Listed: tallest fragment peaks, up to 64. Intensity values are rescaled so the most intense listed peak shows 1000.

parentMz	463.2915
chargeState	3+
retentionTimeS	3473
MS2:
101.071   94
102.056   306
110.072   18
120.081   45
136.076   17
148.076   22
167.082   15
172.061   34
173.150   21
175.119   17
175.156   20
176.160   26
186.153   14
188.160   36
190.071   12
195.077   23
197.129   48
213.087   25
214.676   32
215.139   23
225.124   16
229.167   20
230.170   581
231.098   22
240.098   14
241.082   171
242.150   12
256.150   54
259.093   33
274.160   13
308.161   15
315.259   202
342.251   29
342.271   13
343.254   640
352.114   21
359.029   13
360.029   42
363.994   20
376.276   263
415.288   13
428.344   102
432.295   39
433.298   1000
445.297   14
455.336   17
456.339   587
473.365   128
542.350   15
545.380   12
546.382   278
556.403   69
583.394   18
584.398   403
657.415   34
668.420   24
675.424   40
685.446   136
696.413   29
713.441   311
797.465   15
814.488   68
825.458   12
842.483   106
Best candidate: [TMT6plex]-LIQEELGK[TMT6plex] (prob. 0.99)
Cleavages seen: 7 of 7
Source protein: Collagen, type XXII, alpha 1 (Col22a1, E9Q7P1)
Precursor neutral mass: 1386.853 Da
Peak identities: 376.276 y1 | 433.298 y2 | 546.382 y3 | 675.424 y4 | 343.254 b1 | 456.339 b2 | 584.398 b3 | 713.441 b4 | 842.483 b5 | 415.288 y2-H2O | 657.415 y4-H2O | 696.413 b4-NH3 | 825.458 b5-NH3 | 315.259 a1 | 428.344 a2 | 556.403 a3 | 685.446 a4 | 814.488 a5 | 231.098 EE-CO internal | 241.082 EE-H2O internal | 242.150 IQ internal | 259.093 EE internal | 101.071 Q immonium | 102.056 E immonium | 230.170 cleaved tag

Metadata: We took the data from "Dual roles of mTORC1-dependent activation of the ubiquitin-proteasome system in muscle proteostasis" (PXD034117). Sample: Mus musculus. Experimental condition: material: skeletal muscle. Peptides were produced with trypsin as the protease. Mass spectrometer: Q Exactive HF.